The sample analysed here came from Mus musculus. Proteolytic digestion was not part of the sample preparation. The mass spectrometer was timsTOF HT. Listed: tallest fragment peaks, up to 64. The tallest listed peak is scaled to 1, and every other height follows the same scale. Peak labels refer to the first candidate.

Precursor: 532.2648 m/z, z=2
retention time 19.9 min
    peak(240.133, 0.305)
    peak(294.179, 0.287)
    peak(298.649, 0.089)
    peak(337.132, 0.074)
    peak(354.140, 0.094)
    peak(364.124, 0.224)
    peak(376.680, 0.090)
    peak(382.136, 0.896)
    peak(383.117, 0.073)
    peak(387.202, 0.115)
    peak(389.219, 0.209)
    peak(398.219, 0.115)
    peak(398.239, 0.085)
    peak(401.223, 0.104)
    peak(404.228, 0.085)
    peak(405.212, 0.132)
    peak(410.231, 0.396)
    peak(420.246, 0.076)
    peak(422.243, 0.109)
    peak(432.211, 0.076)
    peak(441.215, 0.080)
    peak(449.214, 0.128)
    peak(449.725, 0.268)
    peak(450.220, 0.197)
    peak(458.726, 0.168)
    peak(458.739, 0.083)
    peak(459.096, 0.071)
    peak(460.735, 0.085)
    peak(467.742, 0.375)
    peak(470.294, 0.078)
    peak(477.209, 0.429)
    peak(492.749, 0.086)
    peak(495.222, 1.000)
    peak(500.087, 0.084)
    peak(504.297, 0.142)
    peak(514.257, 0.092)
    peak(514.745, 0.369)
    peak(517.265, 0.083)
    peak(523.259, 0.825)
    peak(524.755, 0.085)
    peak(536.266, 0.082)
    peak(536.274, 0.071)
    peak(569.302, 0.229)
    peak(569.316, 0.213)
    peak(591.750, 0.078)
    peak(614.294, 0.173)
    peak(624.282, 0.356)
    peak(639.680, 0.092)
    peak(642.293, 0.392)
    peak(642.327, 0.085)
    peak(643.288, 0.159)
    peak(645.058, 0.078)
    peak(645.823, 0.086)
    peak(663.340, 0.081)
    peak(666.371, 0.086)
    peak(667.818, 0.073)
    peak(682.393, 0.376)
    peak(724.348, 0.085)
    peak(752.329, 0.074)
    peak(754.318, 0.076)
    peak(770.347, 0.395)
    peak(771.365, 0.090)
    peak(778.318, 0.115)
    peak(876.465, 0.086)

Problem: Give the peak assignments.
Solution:
m/z 294.179: y2
m/z 422.243: y3
m/z 569.302: y4
m/z 682.393: y5
m/z 410.231: y6^2
m/z 467.742: y7^2
m/z 382.136: b3
m/z 495.222: b4
m/z 642.293: b5
m/z 770.347: b6
m/z 449.725: b7^2
m/z 404.228: y3-H2O
m/z 405.212: y3-NH3
m/z 458.739: y7-H2O^2
m/z 364.124: b3-H2O
m/z 477.209: b4-H2O
m/z 624.282: b5-H2O
m/z 752.329: b6-H2O
m/z 441.215: b7-NH3^2
m/z 354.140: a3
m/z 614.294: a5
m/z 523.259: precursor-H2O^2
m/z 389.219: internal-IFQ
m/z 398.219: internal-HIF

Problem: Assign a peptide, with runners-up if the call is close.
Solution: EDHIFQKF
How sure: secure

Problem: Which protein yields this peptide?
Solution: Programmed cell death protein 2 (Pdcd2, P46718), residues 236 to 243 (shared; other genes: 1).

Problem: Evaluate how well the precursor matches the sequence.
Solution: m/z (calc) = 532.2640; error = +1.5 ppm.